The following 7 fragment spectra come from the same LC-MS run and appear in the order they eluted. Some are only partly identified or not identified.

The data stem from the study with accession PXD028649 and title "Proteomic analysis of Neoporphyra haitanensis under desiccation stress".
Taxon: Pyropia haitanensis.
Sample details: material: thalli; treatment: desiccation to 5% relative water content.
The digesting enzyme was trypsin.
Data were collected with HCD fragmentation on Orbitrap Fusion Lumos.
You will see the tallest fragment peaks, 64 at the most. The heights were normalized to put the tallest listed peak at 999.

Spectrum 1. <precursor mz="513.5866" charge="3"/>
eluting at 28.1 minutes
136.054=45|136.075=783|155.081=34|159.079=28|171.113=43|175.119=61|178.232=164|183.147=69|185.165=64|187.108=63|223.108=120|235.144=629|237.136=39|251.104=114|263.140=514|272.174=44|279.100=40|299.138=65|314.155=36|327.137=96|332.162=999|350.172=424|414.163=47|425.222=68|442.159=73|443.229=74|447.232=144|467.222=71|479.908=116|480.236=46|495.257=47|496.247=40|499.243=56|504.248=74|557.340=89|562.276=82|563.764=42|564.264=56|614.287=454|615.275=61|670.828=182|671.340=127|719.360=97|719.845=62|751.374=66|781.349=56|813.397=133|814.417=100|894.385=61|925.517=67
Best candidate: TPITEAIASADSQGR + a sodium ion in place of a proton (+21.982 Da) (site open) - high, 90%
Explained peaks: 171.113 (a2), 175.119 (y1), 447.232 (y4), 479.908 (y14³⁺), 499.243 (y10²⁺), 563.764 (y11²⁺), 564.264 (y11²⁺ iso1), 614.287 (y12²⁺), 670.828 (y13²⁺), 719.360 (y14²⁺)

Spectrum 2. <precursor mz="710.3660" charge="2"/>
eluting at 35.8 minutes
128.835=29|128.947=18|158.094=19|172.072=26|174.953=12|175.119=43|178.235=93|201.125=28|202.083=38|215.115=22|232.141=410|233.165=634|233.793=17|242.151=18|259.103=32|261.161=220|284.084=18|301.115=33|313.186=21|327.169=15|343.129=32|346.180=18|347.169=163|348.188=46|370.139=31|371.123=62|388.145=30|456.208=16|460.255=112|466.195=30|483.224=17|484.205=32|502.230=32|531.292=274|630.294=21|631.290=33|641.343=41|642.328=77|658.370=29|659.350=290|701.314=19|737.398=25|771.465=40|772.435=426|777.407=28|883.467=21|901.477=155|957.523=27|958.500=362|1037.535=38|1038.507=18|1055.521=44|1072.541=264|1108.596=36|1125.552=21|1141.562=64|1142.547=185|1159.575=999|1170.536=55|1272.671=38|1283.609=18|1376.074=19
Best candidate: FLSNGELQAIN[+0.9840]GR - very high, 99%
Explained peaks: 158.094 (y1-NH3), 172.072 (NG internal), 175.119 (y1), 201.125 (LS internal), 202.083 (SN internal), 215.115 (y2-NH3), 232.141 (y2), 233.165 (a2), 242.151 (LQ internal), 259.103 (SNG internal), 261.161 (b2), 301.115 (NGE internal), 313.186 (LQA internal), 347.169 (y3), 460.255 (y4), 502.230 (b5-NH3), 531.292 (y5), 630.294 (b6-H2O), 642.328 (y6-NH3), 659.350 (y6), 772.435 (y7), 883.467 (y8-H2O), 901.477 (y8), 958.500 (y9), 1055.521 (y10-NH3), 1072.541 (y10), 1141.562 (y11-H2O), 1142.547 (y11-NH3), 1159.575 (y11), 1272.671 (y12)

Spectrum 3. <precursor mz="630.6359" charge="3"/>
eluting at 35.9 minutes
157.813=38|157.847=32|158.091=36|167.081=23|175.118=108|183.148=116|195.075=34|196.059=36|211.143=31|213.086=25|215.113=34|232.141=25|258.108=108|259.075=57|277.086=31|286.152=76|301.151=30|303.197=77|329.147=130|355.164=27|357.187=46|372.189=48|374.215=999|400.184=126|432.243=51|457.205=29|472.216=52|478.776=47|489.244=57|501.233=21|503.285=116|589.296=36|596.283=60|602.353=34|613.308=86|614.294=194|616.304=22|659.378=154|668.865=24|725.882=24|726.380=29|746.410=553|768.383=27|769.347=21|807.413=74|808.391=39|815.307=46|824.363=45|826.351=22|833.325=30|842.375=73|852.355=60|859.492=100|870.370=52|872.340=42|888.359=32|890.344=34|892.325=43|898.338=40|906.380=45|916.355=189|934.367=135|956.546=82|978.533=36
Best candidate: unassigned

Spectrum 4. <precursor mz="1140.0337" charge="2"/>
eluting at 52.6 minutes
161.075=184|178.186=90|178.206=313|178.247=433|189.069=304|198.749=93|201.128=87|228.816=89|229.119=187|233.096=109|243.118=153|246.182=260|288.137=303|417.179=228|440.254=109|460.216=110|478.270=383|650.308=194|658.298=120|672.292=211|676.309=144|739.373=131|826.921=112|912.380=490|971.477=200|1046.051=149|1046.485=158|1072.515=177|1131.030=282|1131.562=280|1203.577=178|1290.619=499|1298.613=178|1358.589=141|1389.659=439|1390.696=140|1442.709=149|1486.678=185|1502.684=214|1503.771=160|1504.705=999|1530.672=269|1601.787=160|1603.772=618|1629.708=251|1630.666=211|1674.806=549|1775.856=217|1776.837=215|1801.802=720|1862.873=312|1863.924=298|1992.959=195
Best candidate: GMVESTAVDVSMTTVVGDTMVK + a sodium ion in place of a proton (+21.982 Da) (site open) - high, 90%
Explained peaks: 161.075 (a2), 189.069 (b2), 229.119 (VE internal), 233.096 (MT internal), 246.182 (y2), 288.137 (b3), 417.179 (b4), 478.270 (y4), 658.298 (b7-H2O), 672.292 (y6), 676.309 (b7), 971.477 (y9), 1072.515 (y10), 1131.030 (prec-H2O²⁺), 1203.577 (y11), 1290.619 (y12), 1389.659 (y13), 1486.678 (y14-H2O), 1504.705 (y14), 1603.772 (y15), 1674.806 (y16), 1775.856 (y17), 1801.802 (b18), 1862.873 (y18)

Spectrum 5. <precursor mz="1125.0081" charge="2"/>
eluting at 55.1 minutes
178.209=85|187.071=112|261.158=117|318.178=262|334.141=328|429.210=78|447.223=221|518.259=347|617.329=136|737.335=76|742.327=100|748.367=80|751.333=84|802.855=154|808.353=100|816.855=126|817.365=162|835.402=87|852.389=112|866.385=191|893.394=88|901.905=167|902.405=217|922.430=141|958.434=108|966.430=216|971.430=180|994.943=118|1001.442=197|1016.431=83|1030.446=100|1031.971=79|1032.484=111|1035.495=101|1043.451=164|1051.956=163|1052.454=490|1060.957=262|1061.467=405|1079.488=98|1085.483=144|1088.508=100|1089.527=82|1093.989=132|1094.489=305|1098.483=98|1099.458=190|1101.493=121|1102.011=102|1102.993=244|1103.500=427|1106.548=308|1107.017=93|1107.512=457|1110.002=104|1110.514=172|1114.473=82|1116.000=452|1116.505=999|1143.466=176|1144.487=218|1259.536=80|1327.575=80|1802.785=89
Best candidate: GEFLSNTQLDALSSMVAEGNK with a calcium ion in place of two protons (+37.947 Da); the site is not settled - high, 90%
Explained peaks: 187.071 (b2), 261.158 (y2), 318.178 (y3), 334.141 (b3), 429.210 (b4-H2O), 447.223 (b4), 518.259 (y5), 617.329 (y6), 742.327 (y14-NH3²⁺), 748.367 (y7), 835.402 (y8), 893.394 (y17-NH3²⁺), 901.905 (y17²⁺), 902.405 (y17²⁺ iso1), 922.430 (y9), 958.434 (y18²⁺), 1031.971 (y19²⁺), 1035.495 (y10), 1089.527 (y11-NH3), 1106.548 (y11), 1116.000 (prec-H2O²⁺), 1116.505 (prec-NH3²⁺), 1143.466 (b10), 1259.536 (y12), 1327.575 (b12), 1802.785 (b17)

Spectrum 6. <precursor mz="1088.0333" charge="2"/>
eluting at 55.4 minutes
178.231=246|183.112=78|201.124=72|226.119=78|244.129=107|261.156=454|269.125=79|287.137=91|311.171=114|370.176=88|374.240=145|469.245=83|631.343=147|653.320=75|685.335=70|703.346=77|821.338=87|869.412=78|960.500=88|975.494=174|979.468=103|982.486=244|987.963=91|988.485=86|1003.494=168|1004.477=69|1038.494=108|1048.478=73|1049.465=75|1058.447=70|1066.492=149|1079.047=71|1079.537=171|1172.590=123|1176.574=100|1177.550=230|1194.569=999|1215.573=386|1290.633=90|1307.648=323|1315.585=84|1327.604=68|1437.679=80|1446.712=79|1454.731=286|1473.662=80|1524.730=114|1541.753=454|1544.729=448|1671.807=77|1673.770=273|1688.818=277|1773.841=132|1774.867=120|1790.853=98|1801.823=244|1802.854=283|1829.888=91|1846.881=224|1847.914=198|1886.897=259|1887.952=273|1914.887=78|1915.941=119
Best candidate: VTQGTFSFLPDLTDEQINK with a sodium ion in place of a proton (+21.982 Da) (unlocalised) - high, 90%
Explained peaks: 183.112 (b2-H2O), 201.124 (b2), 244.129 (y2-NH3), 261.156 (y2), 269.125 (TQG-H2O internal), 287.137 (TQG internal), 311.171 (b3-H2O), 374.240 (y3), 469.245 (b5-H2O), 631.343 (y5), 703.346 (b7-H2O), 960.500 (y8), 979.468 (y17-NH3²⁺), 987.963 (y17²⁺), 1038.494 (y18²⁺), 1177.550 (y10-NH3), 1194.569 (y10), 1215.573 (b11), 1290.633 (y11-NH3), 1307.648 (y11), 1437.679 (y12-NH3), 1454.731 (y12), 1524.730 (y13-NH3), 1541.753 (y13), 1544.729 (b14), 1671.807 (y14-NH3), 1673.770 (b15), 1688.818 (y14), 1773.841 (a16), 1801.823 (b16), 1846.881 (y16)

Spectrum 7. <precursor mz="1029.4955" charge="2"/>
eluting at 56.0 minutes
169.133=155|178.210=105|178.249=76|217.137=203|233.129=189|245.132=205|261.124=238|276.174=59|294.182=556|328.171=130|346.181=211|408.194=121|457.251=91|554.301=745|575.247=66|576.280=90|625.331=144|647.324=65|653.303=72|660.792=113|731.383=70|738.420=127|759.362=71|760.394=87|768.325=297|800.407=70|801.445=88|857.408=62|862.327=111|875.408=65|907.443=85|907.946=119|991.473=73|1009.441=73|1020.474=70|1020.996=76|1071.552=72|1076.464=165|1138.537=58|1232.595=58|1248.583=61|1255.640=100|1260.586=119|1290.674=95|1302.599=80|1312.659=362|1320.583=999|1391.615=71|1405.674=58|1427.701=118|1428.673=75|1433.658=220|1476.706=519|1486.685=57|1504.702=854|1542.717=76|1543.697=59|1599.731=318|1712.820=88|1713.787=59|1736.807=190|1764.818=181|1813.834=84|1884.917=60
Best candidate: LMTLGDDGPSPVDIAPYFK with a sodium ion in place of a proton (+21.982 Da) (unlocalised) - high, 90%
Explained peaks: 217.137 (a2), 233.129 (PY-CO internal), 245.132 (b2), 261.124 (PY internal), 294.182 (y2), 328.171 (b3-H2O), 346.181 (b3), 408.194 (PYF internal), 457.251 (y3), 554.301 (y4), 625.331 (y5), 653.303 (b6), 738.420 (y6), 768.325 (b7), 907.443 (y17²⁺), 907.946 (y17²⁺ iso1), 1009.441 (b10), 1020.996 (prec-NH3²⁺), 1290.674 (y12), 1320.583 (b13), 1405.674 (a14), 1433.658 (b14), 1476.706 (a15), 1486.685 (b15-H2O), 1504.702 (b15), 1542.717 (y14), 1599.731 (y15), 1712.820 (y16), 1764.818 (b17)